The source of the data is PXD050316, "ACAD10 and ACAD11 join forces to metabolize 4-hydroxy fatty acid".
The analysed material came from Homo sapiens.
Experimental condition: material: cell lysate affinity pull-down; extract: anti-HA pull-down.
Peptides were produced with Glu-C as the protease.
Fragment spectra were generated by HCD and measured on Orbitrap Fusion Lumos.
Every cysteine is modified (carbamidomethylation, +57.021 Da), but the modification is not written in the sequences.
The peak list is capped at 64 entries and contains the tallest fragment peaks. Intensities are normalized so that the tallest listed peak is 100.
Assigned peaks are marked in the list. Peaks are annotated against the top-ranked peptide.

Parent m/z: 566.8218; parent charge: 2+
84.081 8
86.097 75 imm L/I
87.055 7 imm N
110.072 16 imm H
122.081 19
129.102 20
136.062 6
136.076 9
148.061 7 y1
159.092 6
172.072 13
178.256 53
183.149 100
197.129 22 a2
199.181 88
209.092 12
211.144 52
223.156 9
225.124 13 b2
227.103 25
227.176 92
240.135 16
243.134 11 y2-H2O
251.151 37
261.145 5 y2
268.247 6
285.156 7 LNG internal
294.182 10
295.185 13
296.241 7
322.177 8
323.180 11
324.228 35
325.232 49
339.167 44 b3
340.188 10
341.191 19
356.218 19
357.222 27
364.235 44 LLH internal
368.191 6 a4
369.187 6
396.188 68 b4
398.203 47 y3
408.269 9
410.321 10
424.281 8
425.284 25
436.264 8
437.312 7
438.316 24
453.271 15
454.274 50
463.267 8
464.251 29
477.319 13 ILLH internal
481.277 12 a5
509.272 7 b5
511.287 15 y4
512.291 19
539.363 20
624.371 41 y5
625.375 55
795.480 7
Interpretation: [Gln->pyro-Glu]-QLNGILLHLE (0.99)
Modified residues: cyclisation to pyroglutamate on the N-terminus
Calculated monoisotopic mass: 1131.6288 Da
Mass error: +0.2 ppm
Intensity explained: 30%
Source protein: Keratin, type I cytoskeletal 18 (KRT18, P05783)
Protein positions: 337-346
Taxon: Homo sapiens
Observed mass: 1131.629 Da
Residues whose order the peaks leave open: Q1-L2